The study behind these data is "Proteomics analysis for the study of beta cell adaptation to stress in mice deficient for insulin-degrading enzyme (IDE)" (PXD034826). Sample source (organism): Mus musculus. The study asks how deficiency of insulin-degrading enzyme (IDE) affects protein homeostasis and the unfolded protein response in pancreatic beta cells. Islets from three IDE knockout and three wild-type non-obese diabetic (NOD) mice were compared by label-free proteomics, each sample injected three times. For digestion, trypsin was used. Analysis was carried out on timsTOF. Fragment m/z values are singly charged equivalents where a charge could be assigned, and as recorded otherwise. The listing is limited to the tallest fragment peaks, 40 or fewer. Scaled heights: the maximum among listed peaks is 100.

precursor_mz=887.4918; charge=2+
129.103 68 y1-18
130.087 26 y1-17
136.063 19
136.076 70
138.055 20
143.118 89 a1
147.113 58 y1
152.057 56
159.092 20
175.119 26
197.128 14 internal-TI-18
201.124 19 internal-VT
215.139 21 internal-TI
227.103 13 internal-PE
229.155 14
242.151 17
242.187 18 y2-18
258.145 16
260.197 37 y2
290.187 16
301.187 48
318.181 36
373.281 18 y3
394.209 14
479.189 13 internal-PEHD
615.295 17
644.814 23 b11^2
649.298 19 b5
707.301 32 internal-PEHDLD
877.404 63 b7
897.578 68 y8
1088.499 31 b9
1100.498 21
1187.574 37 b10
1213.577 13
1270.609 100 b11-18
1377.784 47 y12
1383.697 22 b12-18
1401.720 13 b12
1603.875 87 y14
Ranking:
- (cam)-IPEHDLDPNVTIILK 80%
Neutral mass: 1772.969 Da